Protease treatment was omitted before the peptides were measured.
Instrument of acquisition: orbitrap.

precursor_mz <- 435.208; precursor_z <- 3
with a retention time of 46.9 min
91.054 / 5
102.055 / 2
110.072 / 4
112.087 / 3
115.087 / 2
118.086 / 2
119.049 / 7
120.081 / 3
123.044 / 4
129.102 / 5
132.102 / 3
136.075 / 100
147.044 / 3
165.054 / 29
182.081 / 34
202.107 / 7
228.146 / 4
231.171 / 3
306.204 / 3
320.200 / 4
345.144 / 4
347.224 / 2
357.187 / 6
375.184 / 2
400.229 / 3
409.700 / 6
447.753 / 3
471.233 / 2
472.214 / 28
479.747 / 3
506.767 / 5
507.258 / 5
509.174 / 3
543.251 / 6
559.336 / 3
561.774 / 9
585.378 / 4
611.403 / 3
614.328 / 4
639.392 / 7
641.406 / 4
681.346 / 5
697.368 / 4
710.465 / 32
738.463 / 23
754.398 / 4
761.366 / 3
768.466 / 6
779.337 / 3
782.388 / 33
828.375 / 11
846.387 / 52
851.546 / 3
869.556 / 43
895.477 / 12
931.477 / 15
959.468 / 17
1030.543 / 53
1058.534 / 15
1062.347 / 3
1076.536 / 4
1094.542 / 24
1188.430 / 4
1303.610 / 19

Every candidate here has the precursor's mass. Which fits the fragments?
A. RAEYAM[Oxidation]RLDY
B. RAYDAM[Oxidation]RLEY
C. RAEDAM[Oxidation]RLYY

C, that is, RAEDAM[Oxidation]RLYY. Number of matched b and y ions: 4 for A, 3 for B and 11 for C.

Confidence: 0.99
Ion assignments: 102.055 [imm(E)], 112.087 [imm(R-NH3)], 136.075 [imm(Y)], 182.081 [y1], 228.146 [b2], 345.144 [y2], 357.187 [b3], 471.233 [b8-H2O(2+)], 472.214 [b4], 543.251 [b5], 561.774 [b9(2+)], 614.328 [y4], 697.368 [y5-CH4SO], 761.366 [y5], 782.388 [b7-CH4SO], 828.375 [b7-H2O], 846.387 [b7], 895.477 [b8-CH4SO], 931.477 [a8], 959.468 [b8], 1058.534 [b9-CH4SO], 1303.610 [parent]